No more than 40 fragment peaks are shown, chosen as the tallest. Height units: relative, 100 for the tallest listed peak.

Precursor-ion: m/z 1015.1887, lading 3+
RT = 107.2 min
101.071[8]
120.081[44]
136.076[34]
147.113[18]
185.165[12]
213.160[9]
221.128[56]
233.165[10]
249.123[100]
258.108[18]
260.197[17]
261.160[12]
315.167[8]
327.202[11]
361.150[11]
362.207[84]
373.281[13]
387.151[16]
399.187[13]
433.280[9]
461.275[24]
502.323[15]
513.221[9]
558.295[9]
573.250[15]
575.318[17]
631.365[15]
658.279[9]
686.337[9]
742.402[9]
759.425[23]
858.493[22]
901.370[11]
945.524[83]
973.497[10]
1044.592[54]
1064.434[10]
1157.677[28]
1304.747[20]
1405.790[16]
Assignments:
- 147.113: y1 +K
- 260.197: y2 +L
- 373.281: y3 +I
- 502.323: y4 +E
- 631.365: y5 +E
- 759.425: y6 +Q
- 858.493: y7 +V
- 945.524: y8 +S
- 1044.592: y9 +V
- 1157.677: y10 +L
- 1304.747: y11 +F
- 1405.790: y12 +T
- 249.123: b2 +TF
- 362.207: b3 +L
- 461.275: b4 +V
- 575.318: b5 +N
- 973.497: b9
- 742.402: y6-17
- 558.295: b5-17
- 221.128: a2
- 433.280: a4
- 185.165: internal LV-28
- 213.160: internal LV
- 233.165: internal FL-28
- 258.108: internal QE
- 261.160: internal FL
- 315.167: internal SVQ
- 327.202: internal LVN
- 387.151: internal QEE
- 399.187: internal PTEA
- 101.071: imm. Q
- 120.081: imm. F
- 136.076: imm. Y
Suggested sequence: TFLVNPTEAMQENYTFLVSVQEEILK [strong, 90%]
Modified residues: none; Explained intensity: 92%; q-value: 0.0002; Source protein: FACT complex subunit spt16 (dre4, Q8IRG6); Order not fixed by the main ion series: T1-F2, P6-A9, M10-Y14

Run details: The sample was sourced from Drosophila melanogaster. The protease here was trypsin. Fragmentation by HCD; spectra measured on Q Exactive.